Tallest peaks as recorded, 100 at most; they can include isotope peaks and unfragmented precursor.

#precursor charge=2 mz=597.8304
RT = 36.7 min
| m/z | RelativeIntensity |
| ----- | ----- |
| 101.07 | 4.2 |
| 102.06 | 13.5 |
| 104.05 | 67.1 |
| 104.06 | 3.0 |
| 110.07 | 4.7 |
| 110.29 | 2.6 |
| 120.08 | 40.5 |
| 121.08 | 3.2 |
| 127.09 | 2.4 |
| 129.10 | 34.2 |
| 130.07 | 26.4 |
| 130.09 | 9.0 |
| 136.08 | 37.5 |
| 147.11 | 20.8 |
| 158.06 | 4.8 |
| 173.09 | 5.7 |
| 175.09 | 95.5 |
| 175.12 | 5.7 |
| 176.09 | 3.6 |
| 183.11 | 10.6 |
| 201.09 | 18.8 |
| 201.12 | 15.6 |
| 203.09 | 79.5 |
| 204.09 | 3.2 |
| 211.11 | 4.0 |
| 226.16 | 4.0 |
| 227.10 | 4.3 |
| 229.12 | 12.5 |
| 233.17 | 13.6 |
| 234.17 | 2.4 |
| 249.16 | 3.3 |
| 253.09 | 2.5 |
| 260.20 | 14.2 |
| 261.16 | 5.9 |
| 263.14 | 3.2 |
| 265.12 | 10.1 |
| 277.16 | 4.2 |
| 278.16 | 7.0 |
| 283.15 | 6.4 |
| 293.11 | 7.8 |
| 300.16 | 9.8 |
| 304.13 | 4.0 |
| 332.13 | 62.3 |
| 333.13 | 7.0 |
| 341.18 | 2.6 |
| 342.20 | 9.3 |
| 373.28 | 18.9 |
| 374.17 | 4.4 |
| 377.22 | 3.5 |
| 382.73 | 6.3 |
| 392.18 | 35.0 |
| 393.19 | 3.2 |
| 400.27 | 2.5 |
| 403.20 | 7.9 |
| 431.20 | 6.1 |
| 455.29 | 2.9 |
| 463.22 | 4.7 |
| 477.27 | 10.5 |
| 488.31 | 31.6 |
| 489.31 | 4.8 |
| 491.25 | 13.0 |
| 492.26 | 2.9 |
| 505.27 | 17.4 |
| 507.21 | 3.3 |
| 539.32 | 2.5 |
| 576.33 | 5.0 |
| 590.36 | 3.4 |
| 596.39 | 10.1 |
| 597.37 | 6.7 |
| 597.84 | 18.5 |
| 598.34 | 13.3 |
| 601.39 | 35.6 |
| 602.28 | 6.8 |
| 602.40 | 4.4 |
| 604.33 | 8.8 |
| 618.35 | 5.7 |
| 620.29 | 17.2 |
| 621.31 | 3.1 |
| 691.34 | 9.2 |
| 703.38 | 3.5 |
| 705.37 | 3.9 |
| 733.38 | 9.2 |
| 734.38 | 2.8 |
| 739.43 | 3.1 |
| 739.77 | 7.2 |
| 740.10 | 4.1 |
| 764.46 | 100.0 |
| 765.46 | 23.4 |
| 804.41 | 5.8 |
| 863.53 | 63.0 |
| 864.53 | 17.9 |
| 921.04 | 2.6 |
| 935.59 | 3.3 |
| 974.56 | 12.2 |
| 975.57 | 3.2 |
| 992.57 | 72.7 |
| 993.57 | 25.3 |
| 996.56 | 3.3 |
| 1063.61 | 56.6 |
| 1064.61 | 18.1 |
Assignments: 147.11 y(1) | 260.20 y(2) | 373.28 y(3) | 488.31 y(4) | 601.39 y(5) | 764.46 y(6) | 382.73 y(6)^2 | 863.53 y(7) | 992.57 y(8) | 1063.61 y(9) | 203.09 b(2) | 332.13 b(3) | 431.20 b(4) | 129.10 y(1)-H2O | 130.09 y(1)-NH3 | 974.56 y(8)-H2O | 175.09 a(2) | 304.13 a(3) | 403.20 a(4) | 173.09 internal AE-CO | 201.09 internal AE | 201.12 internal EV-CO | 211.11 internal EV-H2O | 229.12 internal EV | 249.16 internal YL-CO | 263.14 internal VY | 277.16 internal YL | 300.16 internal AEV | 342.20 internal LDI | 374.17 internal EVY-H2O | 392.18 internal EVY | 455.29 internal LDIL | 463.22 internal AEVY | 491.25 internal VYLD | 505.27 internal EVYL | 102.06 imm(E) | 104.05 imm(M) | 136.08 imm(Y) | 176.09 a(2) M+1 | 204.09 b(2) M+1 | 333.13 b(3) M+1 | 393.19 internal EVY M+1 | 489.31 y(4) M+1 | 602.40 y(5) M+1 | 765.46 y(6) M+1 | 864.53 y(7) M+1 | 975.57 y(8)-H2O M+1 | 993.57 y(8) M+1 | 1064.61 y(9) M+1
Proposed peptides:
1. MAEVYLDILK: 99%
Mods: none
Formula: C55H91N11O16S
Monoisotopic mass: 1193.6366 Da
Precursor mass error: +8.1 ppm
Matched intensity: 76%
Bonds covered: 9 of 9
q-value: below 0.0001
Protein's organism: Methanococcus maripaludis
Neutral mass: 1193.646 Da

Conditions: Species listed for the study: Nitratidesulfovibrio vulgaris str. Hildenborough and Methanococcus maripaludis S2. The study examines how membrane proteins change when the methanogenic archaeon Methanococcus maripaludis grows in syntrophic coculture with the bacterium Desulfovibrio vulgaris. Monocultures of each partner and cocultures were grown anaerobically in CCMA medium to stationary phase, in 5 biological replicates each, and analysed by label-free proteomics. Recorded for this sample: material: whole cells; medium: CCMA medium, anaerobic, 37 °C; time: stationary phase. Proteolysis: trypsin. Instrument used: Orbitrap Exploris 480. Fragmentation used: HCD.